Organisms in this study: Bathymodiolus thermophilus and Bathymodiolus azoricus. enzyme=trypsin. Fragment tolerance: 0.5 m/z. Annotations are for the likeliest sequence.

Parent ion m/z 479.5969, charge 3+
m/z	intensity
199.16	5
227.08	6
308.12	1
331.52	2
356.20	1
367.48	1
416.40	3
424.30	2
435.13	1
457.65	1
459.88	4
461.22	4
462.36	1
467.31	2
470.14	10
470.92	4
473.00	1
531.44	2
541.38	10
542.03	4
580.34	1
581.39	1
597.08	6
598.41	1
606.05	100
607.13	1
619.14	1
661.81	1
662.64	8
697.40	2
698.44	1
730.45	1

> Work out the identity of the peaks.
a2 199.16; b2 227.08; y3 416.40; y9++ 459.88; y4-NH3 470.14; y10++ 541.38; y11++ 606.05; y12++ 662.64

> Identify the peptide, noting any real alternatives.
LLEYAADSSALKR
Conf.: 99%

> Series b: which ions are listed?
b2.